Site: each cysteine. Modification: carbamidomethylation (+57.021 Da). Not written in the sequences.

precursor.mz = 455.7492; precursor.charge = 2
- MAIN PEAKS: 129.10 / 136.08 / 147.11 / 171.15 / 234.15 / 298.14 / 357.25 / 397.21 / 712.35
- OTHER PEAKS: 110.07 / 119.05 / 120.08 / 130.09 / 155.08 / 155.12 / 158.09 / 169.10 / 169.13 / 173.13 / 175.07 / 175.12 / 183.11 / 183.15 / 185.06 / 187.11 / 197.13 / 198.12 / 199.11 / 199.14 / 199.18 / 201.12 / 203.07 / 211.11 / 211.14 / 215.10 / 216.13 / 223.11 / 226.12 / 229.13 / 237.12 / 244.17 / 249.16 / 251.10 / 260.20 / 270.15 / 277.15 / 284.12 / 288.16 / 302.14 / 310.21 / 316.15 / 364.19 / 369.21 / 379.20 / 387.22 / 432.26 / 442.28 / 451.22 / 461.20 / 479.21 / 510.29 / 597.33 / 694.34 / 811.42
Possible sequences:
1. VVDSLYSK (99%)
Modified residues: none | Formula: C41H67N9O14 | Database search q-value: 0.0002 | Organism: Mus musculus | Measured neutral mass: 909.484 Da
Matched peaks: 129.10 (y1-H2O), 130.09 (y1-NH3), 136.08 (Imm-Y), 147.11 (y1), 171.15 (a2), 173.13 (internal-SL-CO), 175.07 (internal-DS-CO), 183.11 (internal-SL-H2O), 185.06 (internal-DS-H2O), 187.11 (internal-VD-CO), 199.14 (b2), 201.12 (internal-SL), 203.07 (internal-DS), 215.10 (internal-VD), 216.13 (y2-H2O), 223.11 (internal-YS-CO), 234.15 (y2), 249.16 (internal-LY-CO), 251.10 (internal-YS), 277.15 (internal-LY), 284.12 (internal-VDS-H2O), 298.14 (internal-DSL-H2O), 302.14 (internal-VDS), 316.15 (internal-DSL), 364.19 (internal-SLY), 379.20 (y3-H2O), 397.21 (y3), 451.22 (internal-SLYS), 479.21 (internal-DSLY), 510.29 (y4), 597.33 (y5), 694.34 (y6-H2O), 712.35 (y6), 811.42 (y7)

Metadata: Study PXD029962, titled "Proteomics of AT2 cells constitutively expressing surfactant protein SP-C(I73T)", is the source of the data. The sample originates from Mus musculus. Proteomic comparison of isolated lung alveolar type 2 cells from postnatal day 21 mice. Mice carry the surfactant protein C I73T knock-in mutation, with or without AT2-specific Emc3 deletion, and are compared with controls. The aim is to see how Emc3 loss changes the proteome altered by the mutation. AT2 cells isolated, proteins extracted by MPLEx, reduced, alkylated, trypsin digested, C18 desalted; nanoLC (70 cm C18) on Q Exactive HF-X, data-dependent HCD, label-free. Experimental condition: strain: C57BL/6J; material: isolated lung alveolar type 2 cells; genotype: Sftpc I73T knock-in (I73T/CreERT). Proteolysis was carried out with trypsin. Fragmentation type: HCD.